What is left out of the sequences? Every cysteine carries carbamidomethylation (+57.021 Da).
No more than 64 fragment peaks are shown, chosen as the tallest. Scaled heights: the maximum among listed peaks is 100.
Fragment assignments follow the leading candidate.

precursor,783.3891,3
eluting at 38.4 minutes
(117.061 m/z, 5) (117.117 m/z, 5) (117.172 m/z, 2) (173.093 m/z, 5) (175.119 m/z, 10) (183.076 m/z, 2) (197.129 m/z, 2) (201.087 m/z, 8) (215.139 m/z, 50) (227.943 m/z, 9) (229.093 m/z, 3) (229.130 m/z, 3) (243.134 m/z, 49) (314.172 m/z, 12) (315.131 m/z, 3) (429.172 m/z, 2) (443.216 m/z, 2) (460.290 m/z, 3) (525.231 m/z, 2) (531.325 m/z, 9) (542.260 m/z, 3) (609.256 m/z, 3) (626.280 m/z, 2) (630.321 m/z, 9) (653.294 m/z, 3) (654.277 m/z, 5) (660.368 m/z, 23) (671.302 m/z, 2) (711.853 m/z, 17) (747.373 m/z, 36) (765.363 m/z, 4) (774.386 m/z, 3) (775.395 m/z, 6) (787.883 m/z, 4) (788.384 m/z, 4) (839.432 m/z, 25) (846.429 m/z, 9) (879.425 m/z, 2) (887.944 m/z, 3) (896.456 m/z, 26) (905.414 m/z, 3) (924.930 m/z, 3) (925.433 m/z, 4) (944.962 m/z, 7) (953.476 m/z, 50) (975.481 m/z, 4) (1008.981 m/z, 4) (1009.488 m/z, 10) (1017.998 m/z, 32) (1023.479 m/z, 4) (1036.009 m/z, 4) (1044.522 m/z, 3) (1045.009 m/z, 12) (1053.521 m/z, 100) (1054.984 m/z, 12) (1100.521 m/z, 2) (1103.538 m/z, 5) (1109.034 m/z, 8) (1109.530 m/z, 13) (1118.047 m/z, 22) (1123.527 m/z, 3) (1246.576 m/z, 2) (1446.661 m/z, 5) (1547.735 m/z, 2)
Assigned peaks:
| m/z | ion |
|---|---|
| 175.119 | y1 +R |
| 460.290 | y4 +TLA |
| 531.325 | y5 +A |
| 660.368 | y6 +E |
| 775.395 | y7 +D |
| 846.429 | y8 +A |
| 975.481 | y9 +E |
| 1103.538 | y10 +Q |
| 630.321 | y11 2+ +R |
| 711.853 | y12 2+ +Y |
| 747.373 | y13 2+ +A |
| 839.432 | y15 2+ +LA |
| 896.456 | y16 2+ +N |
| 953.476 | y17 2+ +N |
| 1017.998 | y18 2+ +E |
| 1053.521 | y19 2+ +A |
| 1118.047 | y20 2+ +E |
| 243.134 | b2 +LE |
| 314.172 | b3 +A |
| 443.216 | b4 +E |
| 671.302 | b6 +NN |
| 229.130 | y2-NH3 |
| 1547.735 | y14-NH3 |
| 774.386 | y14-NH3 2+ |
| 887.944 | y16-NH3 2+ |
| 944.962 | y17-NH3 2+ |
| 1008.981 | y18-H2O 2+ |
| 1009.488 | y18-NH3 2+ |
| 1044.522 | y19-H2O 2+ |
| 1045.009 | y19-NH3 2+ |
| 1109.034 | y20-H2O 2+ |
| 1109.530 | y20-NH3 2+ |
| 653.294 | b6-H2O |
| 654.277 | b6-NH3 |
| 215.139 | a2 |
| 173.093 | AT internal |
| 183.076 | EA-H2O internal |
| 201.087 | EA internal |
| 229.093 | NN internal |
| 315.131 | AEN internal |
| 429.172 | AENN internal |
Matches:
1. LEAENNLAAYRQEADEATLAR 0.99
Modifications: none; Calculated mass: 2347.1404 Da; Mass error: +2.2 ppm; Backbone bonds with an ion: 17 of 20; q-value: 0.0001; Protein's organism: Mus musculus; Order not shown by the fragments: L7-A8, T18-A20

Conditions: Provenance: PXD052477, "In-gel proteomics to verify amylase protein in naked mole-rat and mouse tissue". Species in the dataset: Mus musculus and Heterocephalus glaber. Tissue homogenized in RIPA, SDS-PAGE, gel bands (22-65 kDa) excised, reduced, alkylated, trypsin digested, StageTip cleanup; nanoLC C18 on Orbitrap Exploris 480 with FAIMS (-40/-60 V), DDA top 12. The sample: extract: in-gel tryptic digest. Proteins were cut into peptides with trypsin. Instrument used: Orbitrap Exploris 480. Fragmentation used: HCD.